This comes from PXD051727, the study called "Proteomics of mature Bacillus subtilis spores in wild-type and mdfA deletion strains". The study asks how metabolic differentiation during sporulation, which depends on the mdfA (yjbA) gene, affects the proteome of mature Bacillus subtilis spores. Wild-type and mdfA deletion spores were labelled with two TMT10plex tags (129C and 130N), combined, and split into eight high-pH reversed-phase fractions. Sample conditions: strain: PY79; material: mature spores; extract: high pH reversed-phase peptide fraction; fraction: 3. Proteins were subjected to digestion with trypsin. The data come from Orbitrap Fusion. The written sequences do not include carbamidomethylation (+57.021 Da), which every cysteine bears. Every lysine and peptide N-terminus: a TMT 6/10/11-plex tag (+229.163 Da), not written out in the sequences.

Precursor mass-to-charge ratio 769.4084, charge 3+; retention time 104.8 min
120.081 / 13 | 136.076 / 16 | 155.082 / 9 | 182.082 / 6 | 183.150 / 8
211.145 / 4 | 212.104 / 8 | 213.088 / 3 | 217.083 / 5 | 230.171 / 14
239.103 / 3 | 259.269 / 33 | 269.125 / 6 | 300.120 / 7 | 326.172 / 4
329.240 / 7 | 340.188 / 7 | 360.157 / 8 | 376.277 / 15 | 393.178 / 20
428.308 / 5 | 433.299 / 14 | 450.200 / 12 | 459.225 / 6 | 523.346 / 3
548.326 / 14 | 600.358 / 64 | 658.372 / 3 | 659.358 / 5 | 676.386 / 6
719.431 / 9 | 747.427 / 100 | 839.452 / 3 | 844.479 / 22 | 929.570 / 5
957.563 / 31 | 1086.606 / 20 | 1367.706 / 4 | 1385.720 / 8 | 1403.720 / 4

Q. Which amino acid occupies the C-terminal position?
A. Y, tyrosine.

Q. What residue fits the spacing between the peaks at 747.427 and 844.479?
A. gap=97.052; residue=proline (P); residue mass=97.053

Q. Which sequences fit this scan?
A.
1) VVGDFPIETDTLVIGAGPGGY (99%)

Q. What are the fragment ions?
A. {"120.081": "F immonium", "136.076": "Y immonium", "155.082": "int. GP", "182.082": "y1", "183.150": "int. PI-CO", "211.145": "int. PI", "212.104": "int. GPG", "217.083": "int. TD", "230.171": "cleaved tag", "239.103": "y2", "269.125": "int. GPGG", "329.240": "b1", "340.188": "int. PIE", "360.157": "int. DFP", "393.178": "y4", "428.308": "b2", "450.200": "y5", "600.358": "b4", "719.431": "a5", "747.427": "b5", "844.479": "b6", "929.570": "a7", "957.563": "b7", "1086.606": "b8", "1385.720": "b11-H2O", "1403.720": "b11"}

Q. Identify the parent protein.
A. Dihydrolipoyl dehydrogenase (pdhD, P21880), residues 2 to 22.

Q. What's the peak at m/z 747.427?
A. The annotation at m/z 747.427 is b5, which stands for the first 5 residues (VVGDF), charge 1+.

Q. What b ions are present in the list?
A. b1, b2, b4, b5, b6, b7, b8 and b11.

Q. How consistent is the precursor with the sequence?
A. By calculation the m/z is 769.4088, which means an error of -0.5 ppm.